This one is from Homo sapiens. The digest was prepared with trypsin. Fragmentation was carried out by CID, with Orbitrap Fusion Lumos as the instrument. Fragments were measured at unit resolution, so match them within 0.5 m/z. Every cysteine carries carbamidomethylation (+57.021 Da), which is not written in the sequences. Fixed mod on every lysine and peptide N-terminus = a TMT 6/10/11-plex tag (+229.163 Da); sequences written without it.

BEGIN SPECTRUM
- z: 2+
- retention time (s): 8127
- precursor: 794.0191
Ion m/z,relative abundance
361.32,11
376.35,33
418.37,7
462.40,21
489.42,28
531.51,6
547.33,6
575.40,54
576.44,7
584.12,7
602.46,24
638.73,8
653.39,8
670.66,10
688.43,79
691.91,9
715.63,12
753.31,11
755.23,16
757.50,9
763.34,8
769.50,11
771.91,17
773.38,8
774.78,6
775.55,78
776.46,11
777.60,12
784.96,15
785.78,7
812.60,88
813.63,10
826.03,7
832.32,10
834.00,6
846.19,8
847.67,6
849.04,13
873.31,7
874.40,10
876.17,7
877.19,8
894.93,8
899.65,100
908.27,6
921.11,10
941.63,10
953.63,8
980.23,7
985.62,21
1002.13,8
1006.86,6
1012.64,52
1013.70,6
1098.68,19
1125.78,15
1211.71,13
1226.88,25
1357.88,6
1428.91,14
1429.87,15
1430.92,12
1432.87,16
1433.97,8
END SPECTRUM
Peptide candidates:
* MTLISPIILK [99%]
Theoretical neutral mass: 1586.0247 Da
Bonds covered: 9 of 9
Measured neutral mass: 1586.024 Da
Order not fixed by the main ion series: none
Fragment annotation: 361.32 (b1), 376.35 (y1), 462.40 (b2), 489.42 (y2), 547.33 (a3), 575.40 (b3), 576.44 (b3 isotope), 602.46 (y3), 688.43 (b4), 715.63 (y4), 757.50 (b5-H2O), 775.55 (b5), 776.46 (b5 isotope), 784.96 (p-H2O++), 812.60 (y5), 813.63 (y5 isotope), 899.65 (y6), 985.62 (b7), 1012.64 (y7), 1013.70 (y7 isotope), 1098.68 (b8), 1125.78 (y8), 1211.71 (b9), 1226.88 (y9)